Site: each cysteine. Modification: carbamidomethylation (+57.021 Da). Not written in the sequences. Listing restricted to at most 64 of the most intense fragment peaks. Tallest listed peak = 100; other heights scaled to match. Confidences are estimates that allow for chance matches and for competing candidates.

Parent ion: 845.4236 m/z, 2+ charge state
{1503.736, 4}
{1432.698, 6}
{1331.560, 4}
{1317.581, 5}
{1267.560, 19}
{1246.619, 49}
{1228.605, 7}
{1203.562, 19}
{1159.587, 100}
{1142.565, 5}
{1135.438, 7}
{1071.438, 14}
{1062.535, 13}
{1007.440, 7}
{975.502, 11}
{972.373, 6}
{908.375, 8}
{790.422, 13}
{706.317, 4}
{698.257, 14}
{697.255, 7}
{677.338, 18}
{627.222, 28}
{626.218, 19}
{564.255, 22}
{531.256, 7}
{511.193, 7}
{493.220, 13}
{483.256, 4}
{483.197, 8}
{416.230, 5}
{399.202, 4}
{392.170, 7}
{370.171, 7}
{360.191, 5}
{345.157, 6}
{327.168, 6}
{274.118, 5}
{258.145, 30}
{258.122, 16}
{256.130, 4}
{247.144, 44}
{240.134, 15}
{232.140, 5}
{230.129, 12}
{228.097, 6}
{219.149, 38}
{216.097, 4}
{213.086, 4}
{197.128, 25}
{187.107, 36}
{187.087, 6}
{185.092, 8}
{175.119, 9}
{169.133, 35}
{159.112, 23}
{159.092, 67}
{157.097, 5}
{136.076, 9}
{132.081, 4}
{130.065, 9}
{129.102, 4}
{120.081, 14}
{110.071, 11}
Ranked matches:
- SVAWSPSGQLLATCGR (0.99)
Chemical formula: C72H116N22O23S
Calculated monoisotopic mass: 1688.8304 Da
Precursor mass error: +1.3 ppm
Explained intensity: 56%
Bonds covered: 13 of 15
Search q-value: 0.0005
Order taken from the database: S1-V2, G8-Q9
Peak assignments: 157.097 (internal SP-CO) | 159.092 (imm. W) | 159.112 (a2) | 175.119 (y1) | 185.092 (internal SP) | 187.107 (b2) | 230.129 (internal AW-CO) | 232.140 (y2) | 240.134 (b3-H2O) | 258.122 (internal AW) | 258.145 (b3) | 274.118 (internal WS) | 345.157 (internal AWS) | 370.171 (internal PSGQ) | 392.170 (y3) | 483.256 (internal PSGQL) | 493.220 (y4) | 531.256 (b5) | 564.255 (y5) | 677.338 (y6) | 790.422 (y7) | 975.502 (y9) | 1062.535 (y10) | 1142.565 (y11-NH3) | 1159.587 (y11) | 1228.605 (y12-H2O) | 1246.619 (y12) | 1432.698 (y13) | 1503.736 (y14)

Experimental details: Organisms in this study: Spodoptera frugiperda and Trichoplusia ni. Recorded for this sample: strain: Sf21; material: cells; extract: tryptic peptides, high pH reversed-phase prefractionated; method: MaxQuant Andromeda peak list, HCD FTMS. The proteins were cleaved with trypsin. The software merged each recognised isotope cluster into one peak at charge 1.